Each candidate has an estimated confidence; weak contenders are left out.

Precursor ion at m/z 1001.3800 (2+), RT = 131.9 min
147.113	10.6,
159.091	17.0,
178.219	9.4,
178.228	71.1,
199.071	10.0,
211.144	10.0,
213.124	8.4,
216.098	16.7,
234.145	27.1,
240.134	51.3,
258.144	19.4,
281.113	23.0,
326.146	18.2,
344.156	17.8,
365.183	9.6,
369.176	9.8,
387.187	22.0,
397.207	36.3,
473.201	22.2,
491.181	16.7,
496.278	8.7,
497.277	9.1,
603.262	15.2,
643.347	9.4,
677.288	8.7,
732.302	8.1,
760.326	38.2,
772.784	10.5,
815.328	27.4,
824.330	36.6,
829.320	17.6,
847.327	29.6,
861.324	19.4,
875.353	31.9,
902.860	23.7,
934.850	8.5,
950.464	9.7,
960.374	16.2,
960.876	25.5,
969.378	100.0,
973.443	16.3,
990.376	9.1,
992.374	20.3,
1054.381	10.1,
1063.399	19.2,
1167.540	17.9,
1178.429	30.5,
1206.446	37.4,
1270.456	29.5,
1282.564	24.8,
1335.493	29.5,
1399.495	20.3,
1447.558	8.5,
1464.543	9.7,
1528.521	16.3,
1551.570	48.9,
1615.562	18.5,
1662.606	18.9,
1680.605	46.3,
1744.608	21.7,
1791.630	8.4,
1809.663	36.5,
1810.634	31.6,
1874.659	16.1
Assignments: no assignments
Candidate: no peptide assigned
Observed mass: 2000.745 Da

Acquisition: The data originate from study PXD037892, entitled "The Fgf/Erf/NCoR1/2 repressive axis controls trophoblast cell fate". Biological source: Mus musculus. Enzyme: trypsin. Fragmentation mode: HCD.